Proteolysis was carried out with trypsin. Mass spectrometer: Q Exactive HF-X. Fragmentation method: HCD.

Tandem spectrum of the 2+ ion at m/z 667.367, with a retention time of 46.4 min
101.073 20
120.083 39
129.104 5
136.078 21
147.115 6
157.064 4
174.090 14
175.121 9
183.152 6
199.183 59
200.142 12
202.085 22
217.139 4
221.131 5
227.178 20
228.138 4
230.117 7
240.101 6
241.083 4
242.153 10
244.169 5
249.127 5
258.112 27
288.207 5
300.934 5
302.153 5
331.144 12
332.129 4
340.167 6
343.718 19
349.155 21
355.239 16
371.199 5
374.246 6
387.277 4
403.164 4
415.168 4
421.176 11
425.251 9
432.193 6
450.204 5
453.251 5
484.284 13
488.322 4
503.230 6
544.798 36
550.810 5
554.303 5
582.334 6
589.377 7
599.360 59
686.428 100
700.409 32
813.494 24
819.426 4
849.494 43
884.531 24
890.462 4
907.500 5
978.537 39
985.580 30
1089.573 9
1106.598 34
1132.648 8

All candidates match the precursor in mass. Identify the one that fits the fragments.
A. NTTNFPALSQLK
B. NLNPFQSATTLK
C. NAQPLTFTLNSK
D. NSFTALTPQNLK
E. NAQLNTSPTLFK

Candidate D. In terms of matched b and y ions, the counts are 1 for A, 3 for B, 1 for C, 11 for D and 2 for E.

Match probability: 99%
Peaks accounted for:
Q immonium	101.073
F immonium	120.083
y1-H2O	129.104
y1	147.115
a2	174.090
b2	202.085
b3-H2O	331.144
b3-NH3	332.129
int. PQN	340.167
b3	349.155
y3	374.246
b4-H2O	432.193
b4	450.204
int. PQNL	453.251
y9-H2O 2+	484.284
b5-H2O	503.230
y5-NH3	582.334
y5	599.360
y6	700.409
y7	813.494
y8	884.531
y9	985.580
y10	1132.648
Likely interfering peptide: LIQEYPTTVLR/2 at m/z 666.89, with y1 175.121, b2 227.178, y2 288.207, b3 355.239, y3 387.277, y4 488.322, y5 589.377, y6 686.428, y7 849.494, y8 978.537, y9 1106.598